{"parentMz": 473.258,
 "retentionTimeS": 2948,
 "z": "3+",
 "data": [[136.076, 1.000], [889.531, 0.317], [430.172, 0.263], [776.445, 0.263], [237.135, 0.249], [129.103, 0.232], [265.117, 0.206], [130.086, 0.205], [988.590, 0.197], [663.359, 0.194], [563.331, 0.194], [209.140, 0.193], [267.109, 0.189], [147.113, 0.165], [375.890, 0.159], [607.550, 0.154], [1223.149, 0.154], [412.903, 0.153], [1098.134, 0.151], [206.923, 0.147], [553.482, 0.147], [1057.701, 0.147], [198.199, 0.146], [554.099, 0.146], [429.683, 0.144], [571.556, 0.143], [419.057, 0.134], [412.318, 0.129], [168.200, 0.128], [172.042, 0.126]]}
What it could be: {"YEHVLLC[Carbamidomethyl]RLSK": "almost certain, 99%"}
Modified residues: carbamidomethylation on C7
Calculated mass: 1416.7548 Da
Matched intensity: 65%
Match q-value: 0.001
Protein match: Helicase domino (LOC113504683, A0A7E5WQ72)
Organism: Trichoplusia ni
Precursor neutral mass: 1416.752 Da
Residues the ladder does not order: Y1-E2, C7-S10
Assignments:
129.10 → y1-H2O
130.09 → y1-NH3
136.08 → imm. Y
147.11 → y1
209.14 → HV-CO internal
237.14 → HV internal
265.12 → a2
267.11 → EH internal
375.89 → y9+++
430.17 → b3
563.33 → y9++
663.36 → y5
776.45 → y6
889.53 → y7
988.59 → y8

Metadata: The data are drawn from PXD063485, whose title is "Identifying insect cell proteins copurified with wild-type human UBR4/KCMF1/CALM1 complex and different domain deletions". The biological material was derived from Trichoplusia ni. Recorded for this sample: strain: High Five cells; material: purified recombinant human UBR4/KCMF1/CALM1 complex with copurified insect proteins; extract: HisTrap affinity and size-exclusion purification. The peptides come from proteins digested with trypsin. The fragmentation method was HCD, and the measurements were made on Orbitrap Exploris 480.